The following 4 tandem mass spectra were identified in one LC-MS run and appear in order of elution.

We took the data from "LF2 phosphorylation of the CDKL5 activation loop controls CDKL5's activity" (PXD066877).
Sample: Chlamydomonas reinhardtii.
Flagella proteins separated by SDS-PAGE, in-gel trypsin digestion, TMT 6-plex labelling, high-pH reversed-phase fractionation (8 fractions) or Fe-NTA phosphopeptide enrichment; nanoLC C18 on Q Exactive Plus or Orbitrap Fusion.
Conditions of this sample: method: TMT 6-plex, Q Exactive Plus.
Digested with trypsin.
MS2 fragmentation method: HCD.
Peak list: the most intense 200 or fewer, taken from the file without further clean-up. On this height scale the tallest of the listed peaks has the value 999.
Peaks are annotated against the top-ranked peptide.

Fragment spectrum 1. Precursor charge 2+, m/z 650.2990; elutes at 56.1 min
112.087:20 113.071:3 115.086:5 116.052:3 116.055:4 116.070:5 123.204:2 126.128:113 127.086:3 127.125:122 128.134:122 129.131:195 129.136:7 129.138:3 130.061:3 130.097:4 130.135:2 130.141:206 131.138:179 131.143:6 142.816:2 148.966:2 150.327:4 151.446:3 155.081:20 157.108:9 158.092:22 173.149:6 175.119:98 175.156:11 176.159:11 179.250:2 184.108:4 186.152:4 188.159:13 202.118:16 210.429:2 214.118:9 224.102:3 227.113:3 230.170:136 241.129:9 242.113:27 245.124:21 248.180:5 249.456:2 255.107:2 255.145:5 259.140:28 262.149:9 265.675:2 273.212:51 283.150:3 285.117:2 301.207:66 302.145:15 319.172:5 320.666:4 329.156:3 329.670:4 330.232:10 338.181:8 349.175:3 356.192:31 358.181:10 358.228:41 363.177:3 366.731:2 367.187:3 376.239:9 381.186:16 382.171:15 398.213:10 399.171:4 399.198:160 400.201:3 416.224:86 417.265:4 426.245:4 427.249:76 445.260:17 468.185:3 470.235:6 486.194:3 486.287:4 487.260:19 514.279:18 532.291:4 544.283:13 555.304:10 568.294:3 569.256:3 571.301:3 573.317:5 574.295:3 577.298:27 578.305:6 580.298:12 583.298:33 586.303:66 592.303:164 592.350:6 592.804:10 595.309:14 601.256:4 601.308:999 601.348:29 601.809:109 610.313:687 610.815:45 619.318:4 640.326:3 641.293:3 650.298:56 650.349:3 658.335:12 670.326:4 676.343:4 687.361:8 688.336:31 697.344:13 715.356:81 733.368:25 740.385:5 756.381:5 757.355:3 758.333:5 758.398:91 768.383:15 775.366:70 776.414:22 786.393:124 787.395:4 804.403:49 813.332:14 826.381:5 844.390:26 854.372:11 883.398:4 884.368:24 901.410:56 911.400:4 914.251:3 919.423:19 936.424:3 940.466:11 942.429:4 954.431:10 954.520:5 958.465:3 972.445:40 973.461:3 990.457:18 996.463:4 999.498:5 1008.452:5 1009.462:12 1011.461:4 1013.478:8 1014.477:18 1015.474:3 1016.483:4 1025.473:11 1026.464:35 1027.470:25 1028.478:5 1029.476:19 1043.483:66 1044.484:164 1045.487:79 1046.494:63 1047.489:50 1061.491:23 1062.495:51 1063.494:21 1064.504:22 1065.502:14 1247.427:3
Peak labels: 175.119 (y1+ +R); 262.149 (y2+ +S); 319.172 (y3+ +G); 416.224 (y4+ +P); 487.260 (y5+ +A); 544.283 (y6+ +G); 601.308 (y7+ +G); 688.336 (y8+ +S); 775.366 (y9+ +S); 301.207 (b1+ +[TMT6plex]-A); 358.228 (b2+ +G); 813.332 (b7+); 884.368 (b8+ +A); 157.108 (y1-H2O+); 158.092 (y1-NH3+); 245.124 (y2-NH3+); 302.145 (y3-NH3+); 398.213 (y4-H2O+); 399.198 (y4-NH3+); 470.235 (y5-NH3+); 583.298 (y7-H2O+); 670.326 (y8-H2O+); 757.355 (y9-H2O+); 758.333 (y9-NH3+); 844.390 (y10-H3PO4+); 901.410 (y11-H3PO4+); 427.249 (b3-H3PO4+); 514.279 (b4-H3PO4+); 658.335 (b6-H3PO4+); 715.356 (b7-H3PO4+); 786.393 (b8-H3PO4+); 940.466 (b10-H3PO4+); 273.212 (a1+); 330.232 (a2+); 641.293 (parent-H2O++); 650.298 (parent++); 127.086 (int. PG-CO); 155.081 (int. PG); 224.102 (int. PGS-H2O); 242.113 (int. PGS); 112.087 (Imm-R-NH3); 230.170 (intact tag); 126.128 (tag reporter); 127.125 (tag reporter); 128.134 (tag reporter); 129.131 (tag reporter); 129.136 (tag reporter); 129.138 (tag reporter); 130.135 (tag reporter); 130.141 (tag reporter); 131.138 (tag reporter); 131.143 (tag reporter); 400.201 (y4-NH3+ M+1); 787.395 (b8-H3PO4+ M+1)
Best candidate: [TMT6plex]-AGS[Phospho]SSGGAPGSR [0.90]; or [TMT6plex]-AGSS[Phospho]SGGAPGSR [0.05]
These differ only in where the modification sits.

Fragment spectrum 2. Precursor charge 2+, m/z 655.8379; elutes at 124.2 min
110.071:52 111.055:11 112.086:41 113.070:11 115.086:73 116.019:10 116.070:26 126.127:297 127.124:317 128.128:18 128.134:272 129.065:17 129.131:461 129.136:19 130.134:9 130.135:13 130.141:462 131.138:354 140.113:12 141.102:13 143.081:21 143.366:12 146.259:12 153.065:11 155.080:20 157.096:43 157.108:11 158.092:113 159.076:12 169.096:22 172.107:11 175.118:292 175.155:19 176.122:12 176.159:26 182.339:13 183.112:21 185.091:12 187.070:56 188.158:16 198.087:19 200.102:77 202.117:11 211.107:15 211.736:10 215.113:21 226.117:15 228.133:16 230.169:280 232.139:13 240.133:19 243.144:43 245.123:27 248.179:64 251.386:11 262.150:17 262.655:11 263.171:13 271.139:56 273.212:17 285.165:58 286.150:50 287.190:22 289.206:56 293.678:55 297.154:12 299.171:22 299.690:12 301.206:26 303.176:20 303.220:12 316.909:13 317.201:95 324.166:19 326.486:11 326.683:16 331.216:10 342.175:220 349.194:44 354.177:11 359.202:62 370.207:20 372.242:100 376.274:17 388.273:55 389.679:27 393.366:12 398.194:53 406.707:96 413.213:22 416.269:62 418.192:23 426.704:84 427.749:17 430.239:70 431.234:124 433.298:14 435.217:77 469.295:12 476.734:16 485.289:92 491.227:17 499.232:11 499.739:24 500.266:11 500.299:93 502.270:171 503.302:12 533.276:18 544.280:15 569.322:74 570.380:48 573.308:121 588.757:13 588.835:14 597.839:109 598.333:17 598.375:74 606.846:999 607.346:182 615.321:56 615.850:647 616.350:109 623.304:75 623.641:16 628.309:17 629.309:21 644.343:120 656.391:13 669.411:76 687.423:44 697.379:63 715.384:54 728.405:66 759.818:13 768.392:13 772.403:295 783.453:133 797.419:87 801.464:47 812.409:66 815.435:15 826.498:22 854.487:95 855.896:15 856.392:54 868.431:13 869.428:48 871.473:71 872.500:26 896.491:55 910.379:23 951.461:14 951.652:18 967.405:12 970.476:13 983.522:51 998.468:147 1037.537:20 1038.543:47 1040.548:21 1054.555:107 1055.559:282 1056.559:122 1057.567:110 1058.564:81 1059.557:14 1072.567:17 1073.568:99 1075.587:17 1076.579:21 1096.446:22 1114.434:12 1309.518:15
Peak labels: 175.118 (y1+ +R); 262.150 (y2+ +S); 359.202 (y3+ +P); 430.239 (y4+ +A); 544.280 (y5+ +N); 615.321 (y6+ +A); 728.405 (y7+ +L); 317.201 (b1+ +[TMT6plex]-S); 416.269 (b2+ +V); 157.108 (y1-H2O+); 158.092 (y1-NH3+); 245.123 (y2-NH3+); 342.175 (y3-NH3+); 413.213 (y4-NH3+); 797.419 (y8-H3PO4+); 896.491 (y9-H3PO4+); 485.289 (b3-H3PO4+); 598.375 (b4-H3PO4+); 669.411 (b5-H3PO4+); 783.453 (b6-H3PO4+); 854.487 (b7-H3PO4+); 289.206 (a1+); 388.273 (a2+); 606.846 (parent-H3PO4++); 299.171 (int. LAN); 354.177 (int. ANAP); 370.207 (int. LANA); 112.086 (Imm-R-NH3); 230.169 (intact tag); 126.127 (tag reporter); 127.124 (tag reporter); 128.128 (tag reporter); 128.134 (tag reporter); 129.131 (tag reporter); 129.136 (tag reporter); 130.134 (tag reporter); 130.135 (tag reporter); 130.141 (tag reporter); 131.138 (tag reporter); 176.122 (y1+ M+1); 607.346 (parent-H3PO4++ M+1)
Best candidate: [TMT6plex]-SVS[Phospho]LANAPSR [0.99]

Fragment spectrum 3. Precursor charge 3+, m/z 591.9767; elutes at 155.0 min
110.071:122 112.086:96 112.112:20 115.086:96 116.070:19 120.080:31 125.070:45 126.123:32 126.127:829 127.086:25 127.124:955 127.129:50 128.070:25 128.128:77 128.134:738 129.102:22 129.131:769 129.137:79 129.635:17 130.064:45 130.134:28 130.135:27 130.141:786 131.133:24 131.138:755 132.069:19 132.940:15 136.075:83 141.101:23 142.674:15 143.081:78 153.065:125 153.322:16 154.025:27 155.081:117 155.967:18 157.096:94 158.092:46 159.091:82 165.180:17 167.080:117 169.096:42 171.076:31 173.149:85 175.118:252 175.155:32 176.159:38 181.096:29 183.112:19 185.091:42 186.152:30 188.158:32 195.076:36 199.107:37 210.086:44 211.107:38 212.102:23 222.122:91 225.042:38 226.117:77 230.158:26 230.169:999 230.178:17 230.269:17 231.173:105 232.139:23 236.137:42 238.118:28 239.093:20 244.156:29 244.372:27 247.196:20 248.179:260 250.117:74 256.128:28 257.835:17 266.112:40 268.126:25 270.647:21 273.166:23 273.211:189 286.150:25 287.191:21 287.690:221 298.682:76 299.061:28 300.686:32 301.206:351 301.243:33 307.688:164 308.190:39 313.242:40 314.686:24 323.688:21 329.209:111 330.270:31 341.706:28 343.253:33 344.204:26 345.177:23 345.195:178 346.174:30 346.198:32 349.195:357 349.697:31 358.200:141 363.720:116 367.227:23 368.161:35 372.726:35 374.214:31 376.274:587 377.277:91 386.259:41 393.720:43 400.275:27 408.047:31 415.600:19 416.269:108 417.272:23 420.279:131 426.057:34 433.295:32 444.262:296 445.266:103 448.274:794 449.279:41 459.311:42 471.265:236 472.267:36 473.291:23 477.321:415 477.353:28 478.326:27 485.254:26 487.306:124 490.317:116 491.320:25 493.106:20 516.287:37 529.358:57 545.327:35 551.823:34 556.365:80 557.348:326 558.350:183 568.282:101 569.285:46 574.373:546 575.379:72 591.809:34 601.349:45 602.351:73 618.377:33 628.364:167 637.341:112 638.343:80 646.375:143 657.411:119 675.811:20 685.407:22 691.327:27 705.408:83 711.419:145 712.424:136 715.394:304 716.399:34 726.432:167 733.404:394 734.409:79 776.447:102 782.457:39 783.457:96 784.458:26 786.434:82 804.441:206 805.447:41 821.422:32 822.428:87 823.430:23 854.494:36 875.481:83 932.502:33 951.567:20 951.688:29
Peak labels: 376.274 (y1+ +K[TMT6plex]); 477.321 (y2+ +T); 574.373 (y3+ +P); 287.690 (y3++); 301.206 (b1+ +[TMT6plex]-A); 448.274 (b2+ +F); 545.327 (b3+ +P); 646.375 (b4+ +T); 733.404 (b5+ +S); 804.441 (b6+ +A); 875.481 (b7+ +A); 932.502 (b8+ +G); 459.311 (y2-H2O+); 230.158 (y2-H2O++); 556.365 (y3-H2O+); 557.348 (y3-NH3+); 657.411 (y4-H3PO4+); 329.209 (y4-H3PO4++); 372.726 (y5-H3PO4++); 628.364 (b4-H2O+); 715.394 (b5-H2O+); 786.434 (b6-H2O+); 273.211 (a1+); 420.279 (a2+); 618.377 (a4+); 705.408 (a5+); 776.447 (a6+); 115.086 (int. AA-CO); 143.081 (int. AA); 181.096 (int. PT-H2O); 199.107 (int. PT); 346.174 (int. FPT); 120.080 (Imm-F); 230.169 (intact tag); 126.123 (tag reporter); 126.127 (tag reporter); 127.124 (tag reporter); 127.129 (tag reporter); 128.128 (tag reporter); 128.134 (tag reporter); 129.131 (tag reporter); 129.137 (tag reporter); 130.134 (tag reporter); 130.135 (tag reporter); 130.141 (tag reporter); 131.133 (tag reporter); 131.138 (tag reporter); 231.173 (intact tag M+1); 377.277 (y1+ M+1); 449.279 (b2+ M+1); 478.326 (y2+ M+1); 558.350 (y3-NH3+ M+1); 575.379 (y3+ M+1); 716.399 (b5-H2O+ M+1); 734.409 (b5+ M+1); 805.447 (b6+ M+1)
Best candidate: [TMT6plex]-AFPTSAAGST[Phospho]PTK[TMT6plex] [0.95]

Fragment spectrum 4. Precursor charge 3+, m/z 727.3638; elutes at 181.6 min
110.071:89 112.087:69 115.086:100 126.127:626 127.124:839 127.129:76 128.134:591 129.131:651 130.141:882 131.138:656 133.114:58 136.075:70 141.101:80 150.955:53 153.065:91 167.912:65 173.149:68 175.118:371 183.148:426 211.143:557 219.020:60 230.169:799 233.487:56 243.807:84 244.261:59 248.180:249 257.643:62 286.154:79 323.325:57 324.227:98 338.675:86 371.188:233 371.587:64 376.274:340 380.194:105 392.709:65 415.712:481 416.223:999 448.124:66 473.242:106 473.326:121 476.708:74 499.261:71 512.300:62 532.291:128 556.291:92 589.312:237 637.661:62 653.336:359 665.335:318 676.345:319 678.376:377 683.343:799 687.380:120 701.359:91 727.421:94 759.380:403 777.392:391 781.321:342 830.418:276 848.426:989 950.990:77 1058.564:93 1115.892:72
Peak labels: 416.223 (y4+); 781.321 (y7+ +PST[Phospho]); 532.291 (b4+); 589.312 (b5+ +G); 676.345 (b6+ +S); 777.392 (b7+ +T); 848.426 (b8+ +A); 1058.564 (b10+ +PL); 499.261 (y5-H3PO4+); 683.343 (y7-H3PO4+); 759.380 (b7-H2O+); 830.418 (b8-H2O+); 183.148 (int. PL-CO); 211.143 (int. PL); 324.227 (int. PLL); 112.087 (Imm-R-NH3); 230.169 (intact tag); 126.127 (tag reporter); 127.124 (tag reporter); 127.129 (tag reporter); 128.134 (tag reporter); 129.131 (tag reporter); 130.141 (tag reporter); 131.138 (tag reporter)
Best candidate: [TMT6plex]-SAGSGSTAPLLIDPST[Phospho]PRGS [0.85]; or [TMT6plex]-SAGSGSTAPLLIDPS[Phospho]TPRGS [0.05]
These differ only in where the modification sits.